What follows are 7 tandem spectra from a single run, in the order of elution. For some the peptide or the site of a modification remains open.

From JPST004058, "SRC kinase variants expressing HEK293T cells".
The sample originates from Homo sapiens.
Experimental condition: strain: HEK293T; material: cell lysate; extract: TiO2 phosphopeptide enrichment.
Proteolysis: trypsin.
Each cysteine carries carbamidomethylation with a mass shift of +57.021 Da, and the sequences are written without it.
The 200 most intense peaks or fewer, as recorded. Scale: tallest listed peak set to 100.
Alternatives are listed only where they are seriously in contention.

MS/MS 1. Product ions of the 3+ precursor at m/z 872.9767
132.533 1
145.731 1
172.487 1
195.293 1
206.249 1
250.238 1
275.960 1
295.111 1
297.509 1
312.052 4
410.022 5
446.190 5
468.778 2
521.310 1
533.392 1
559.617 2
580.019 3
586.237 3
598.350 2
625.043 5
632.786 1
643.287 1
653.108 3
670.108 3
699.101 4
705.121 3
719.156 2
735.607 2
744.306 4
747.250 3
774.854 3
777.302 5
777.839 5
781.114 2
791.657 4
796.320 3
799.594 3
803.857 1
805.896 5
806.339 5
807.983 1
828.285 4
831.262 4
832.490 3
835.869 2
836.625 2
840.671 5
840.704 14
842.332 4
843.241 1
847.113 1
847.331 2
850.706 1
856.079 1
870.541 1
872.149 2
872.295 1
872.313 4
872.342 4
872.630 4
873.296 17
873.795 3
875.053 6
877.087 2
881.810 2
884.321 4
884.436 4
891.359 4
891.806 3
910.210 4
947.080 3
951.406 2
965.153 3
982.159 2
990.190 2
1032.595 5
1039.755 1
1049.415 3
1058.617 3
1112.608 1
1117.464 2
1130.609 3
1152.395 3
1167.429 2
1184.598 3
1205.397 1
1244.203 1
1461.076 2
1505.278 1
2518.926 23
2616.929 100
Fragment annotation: none
Peptide call: no peptide assigned

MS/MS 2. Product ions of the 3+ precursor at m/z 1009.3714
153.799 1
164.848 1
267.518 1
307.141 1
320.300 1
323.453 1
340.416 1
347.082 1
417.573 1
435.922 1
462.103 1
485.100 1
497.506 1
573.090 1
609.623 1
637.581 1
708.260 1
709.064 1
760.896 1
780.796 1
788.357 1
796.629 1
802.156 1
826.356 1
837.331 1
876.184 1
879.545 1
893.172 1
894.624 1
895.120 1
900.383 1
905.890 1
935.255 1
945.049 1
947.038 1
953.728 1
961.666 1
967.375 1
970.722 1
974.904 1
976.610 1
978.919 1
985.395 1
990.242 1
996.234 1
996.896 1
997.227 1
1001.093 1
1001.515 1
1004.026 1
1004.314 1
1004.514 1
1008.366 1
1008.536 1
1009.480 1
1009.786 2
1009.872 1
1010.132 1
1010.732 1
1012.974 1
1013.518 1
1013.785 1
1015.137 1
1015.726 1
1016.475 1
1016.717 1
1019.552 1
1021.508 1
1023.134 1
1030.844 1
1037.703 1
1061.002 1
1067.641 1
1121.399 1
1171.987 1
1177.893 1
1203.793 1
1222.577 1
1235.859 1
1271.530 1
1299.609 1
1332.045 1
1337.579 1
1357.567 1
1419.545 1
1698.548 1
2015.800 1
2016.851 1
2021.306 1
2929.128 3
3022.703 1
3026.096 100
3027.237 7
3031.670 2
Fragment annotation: none
Peptide call: not identified

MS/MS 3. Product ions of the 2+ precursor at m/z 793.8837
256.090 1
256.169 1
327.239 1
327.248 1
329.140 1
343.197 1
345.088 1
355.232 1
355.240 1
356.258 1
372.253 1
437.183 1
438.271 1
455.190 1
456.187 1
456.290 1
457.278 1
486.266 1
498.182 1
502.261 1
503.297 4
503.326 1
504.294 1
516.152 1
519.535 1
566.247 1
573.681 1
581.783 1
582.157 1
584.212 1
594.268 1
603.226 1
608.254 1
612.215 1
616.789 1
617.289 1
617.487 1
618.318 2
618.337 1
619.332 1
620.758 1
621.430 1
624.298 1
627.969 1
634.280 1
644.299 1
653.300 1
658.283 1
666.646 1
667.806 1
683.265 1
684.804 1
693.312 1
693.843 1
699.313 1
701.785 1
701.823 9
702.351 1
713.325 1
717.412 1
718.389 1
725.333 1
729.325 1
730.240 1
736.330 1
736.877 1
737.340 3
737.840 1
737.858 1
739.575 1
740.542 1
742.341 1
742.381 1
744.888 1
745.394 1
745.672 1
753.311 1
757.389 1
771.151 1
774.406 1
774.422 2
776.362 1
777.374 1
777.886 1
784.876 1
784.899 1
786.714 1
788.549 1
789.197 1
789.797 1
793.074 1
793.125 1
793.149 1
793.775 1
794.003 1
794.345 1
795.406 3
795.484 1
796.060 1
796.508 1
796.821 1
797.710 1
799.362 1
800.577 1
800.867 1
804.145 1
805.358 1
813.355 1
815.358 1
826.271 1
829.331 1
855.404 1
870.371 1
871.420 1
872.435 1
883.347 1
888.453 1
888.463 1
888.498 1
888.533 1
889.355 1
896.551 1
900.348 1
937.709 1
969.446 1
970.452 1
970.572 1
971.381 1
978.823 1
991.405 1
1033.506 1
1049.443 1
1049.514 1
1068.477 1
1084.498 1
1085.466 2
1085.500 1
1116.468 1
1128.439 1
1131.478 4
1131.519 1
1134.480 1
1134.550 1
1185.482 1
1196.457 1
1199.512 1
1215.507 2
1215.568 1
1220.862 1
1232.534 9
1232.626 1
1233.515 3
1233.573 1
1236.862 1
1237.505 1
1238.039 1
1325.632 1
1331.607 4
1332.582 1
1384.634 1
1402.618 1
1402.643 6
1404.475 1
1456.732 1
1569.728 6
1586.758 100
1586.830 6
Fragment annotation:
m/z 1232.534: y10
m/z 1402.643: y12 +GL
m/z 701.823: y12 2+
m/z 355.240: b4
m/z 742.381: b8
m/z 871.420: b9 +E
m/z 699.313: y5-NH3
m/z 1215.507: y10-NH3
m/z 608.254: y10-NH3 2+
m/z 1384.634: y12-H2O
m/z 693.312: y12-NH3 2+
m/z 725.333: b8-NH3
m/z 327.239: a4
m/z 744.888: prec-H3PO4 2+
m/z 784.876: prec-H2O 2+
m/z 1586.758: prec
m/z 745.394: prec-H3PO4 2+ 13C
Peptide call: ALGLDSANEKGLY[+79.9663]R
Probability: 50%
Not ruled out: ALGLDS[+79.9663]ANEKGLYR 10%

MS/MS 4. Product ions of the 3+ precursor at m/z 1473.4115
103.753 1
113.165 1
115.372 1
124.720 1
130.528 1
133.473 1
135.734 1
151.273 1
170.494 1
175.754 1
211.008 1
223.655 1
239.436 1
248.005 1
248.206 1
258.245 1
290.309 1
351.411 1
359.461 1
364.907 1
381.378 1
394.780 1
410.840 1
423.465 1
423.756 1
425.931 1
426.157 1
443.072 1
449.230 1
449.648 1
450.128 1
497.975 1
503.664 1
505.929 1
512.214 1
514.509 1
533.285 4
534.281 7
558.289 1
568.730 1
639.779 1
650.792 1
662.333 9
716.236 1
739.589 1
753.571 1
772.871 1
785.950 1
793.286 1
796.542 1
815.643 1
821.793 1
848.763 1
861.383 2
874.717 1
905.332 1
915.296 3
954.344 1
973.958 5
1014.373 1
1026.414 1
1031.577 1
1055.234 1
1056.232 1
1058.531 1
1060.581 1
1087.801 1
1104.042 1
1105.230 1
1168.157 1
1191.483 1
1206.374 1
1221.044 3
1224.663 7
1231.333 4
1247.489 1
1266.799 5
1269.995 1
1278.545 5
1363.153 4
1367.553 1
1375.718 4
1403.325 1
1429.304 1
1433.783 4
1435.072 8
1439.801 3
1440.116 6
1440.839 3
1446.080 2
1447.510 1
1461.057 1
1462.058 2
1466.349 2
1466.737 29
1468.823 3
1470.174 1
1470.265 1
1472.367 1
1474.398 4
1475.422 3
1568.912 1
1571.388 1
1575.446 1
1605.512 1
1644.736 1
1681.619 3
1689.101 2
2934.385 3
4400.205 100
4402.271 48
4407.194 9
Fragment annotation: none
Peptide call: unknown

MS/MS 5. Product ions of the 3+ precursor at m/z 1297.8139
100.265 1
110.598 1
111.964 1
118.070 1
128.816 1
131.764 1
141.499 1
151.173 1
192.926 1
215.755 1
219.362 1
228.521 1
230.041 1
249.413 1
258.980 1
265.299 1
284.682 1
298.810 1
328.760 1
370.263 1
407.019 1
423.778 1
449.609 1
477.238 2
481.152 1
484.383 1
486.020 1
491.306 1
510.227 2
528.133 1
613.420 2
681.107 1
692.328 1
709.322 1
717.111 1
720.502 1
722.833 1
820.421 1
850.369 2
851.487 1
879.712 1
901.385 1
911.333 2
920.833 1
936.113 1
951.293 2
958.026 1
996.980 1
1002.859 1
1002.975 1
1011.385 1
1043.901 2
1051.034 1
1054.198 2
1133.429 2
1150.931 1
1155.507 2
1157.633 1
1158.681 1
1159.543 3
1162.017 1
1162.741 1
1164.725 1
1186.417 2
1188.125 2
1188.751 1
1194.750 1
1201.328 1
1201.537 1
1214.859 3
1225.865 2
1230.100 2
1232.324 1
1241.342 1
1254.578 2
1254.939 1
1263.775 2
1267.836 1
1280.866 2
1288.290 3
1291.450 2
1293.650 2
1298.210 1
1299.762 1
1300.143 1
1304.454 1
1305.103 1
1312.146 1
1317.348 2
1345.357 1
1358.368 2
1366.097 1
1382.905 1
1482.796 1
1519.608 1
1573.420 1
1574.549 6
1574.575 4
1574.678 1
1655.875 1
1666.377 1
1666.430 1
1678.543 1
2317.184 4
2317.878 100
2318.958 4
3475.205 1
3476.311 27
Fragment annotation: none
Peptide call: none found

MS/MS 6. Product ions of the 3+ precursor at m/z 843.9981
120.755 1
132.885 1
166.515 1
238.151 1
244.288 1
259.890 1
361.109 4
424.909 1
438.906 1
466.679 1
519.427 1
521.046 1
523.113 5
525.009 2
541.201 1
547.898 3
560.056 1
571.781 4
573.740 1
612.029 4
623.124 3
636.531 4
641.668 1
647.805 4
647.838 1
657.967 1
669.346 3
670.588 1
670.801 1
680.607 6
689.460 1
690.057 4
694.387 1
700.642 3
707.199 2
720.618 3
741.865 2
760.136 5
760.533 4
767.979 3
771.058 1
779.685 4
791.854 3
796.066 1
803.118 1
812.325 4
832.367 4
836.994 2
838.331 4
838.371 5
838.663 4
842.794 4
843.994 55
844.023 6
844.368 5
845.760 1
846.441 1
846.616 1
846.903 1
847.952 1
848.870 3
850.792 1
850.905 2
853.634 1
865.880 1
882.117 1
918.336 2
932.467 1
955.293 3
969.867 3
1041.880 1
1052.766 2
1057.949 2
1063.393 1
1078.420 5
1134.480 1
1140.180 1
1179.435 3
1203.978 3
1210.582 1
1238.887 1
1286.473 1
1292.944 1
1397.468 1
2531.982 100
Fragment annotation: none
Peptide call: unidentified

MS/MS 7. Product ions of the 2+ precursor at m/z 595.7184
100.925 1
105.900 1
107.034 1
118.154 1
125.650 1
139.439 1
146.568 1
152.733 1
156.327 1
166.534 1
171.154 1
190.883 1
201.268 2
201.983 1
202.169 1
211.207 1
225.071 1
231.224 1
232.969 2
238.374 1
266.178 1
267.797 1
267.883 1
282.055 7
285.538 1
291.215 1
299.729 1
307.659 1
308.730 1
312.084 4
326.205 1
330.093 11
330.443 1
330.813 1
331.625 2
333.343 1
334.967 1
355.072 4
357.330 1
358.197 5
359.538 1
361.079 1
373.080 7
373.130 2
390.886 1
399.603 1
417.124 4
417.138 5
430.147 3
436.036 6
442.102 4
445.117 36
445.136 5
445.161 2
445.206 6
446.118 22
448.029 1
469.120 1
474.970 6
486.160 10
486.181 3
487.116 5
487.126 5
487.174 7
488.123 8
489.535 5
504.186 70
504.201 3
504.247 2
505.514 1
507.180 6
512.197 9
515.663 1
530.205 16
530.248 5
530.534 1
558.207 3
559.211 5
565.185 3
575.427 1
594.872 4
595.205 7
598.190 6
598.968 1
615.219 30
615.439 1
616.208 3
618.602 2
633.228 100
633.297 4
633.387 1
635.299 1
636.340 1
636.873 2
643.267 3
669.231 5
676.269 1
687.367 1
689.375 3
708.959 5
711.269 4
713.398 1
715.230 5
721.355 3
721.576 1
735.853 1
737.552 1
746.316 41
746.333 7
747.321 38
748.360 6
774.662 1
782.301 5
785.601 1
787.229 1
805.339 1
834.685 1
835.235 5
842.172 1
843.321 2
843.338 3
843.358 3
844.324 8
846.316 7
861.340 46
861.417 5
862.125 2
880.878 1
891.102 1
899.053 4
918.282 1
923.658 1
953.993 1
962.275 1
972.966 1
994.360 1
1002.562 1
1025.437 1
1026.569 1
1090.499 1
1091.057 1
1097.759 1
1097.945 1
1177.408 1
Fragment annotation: none
Peptide call: no reliable match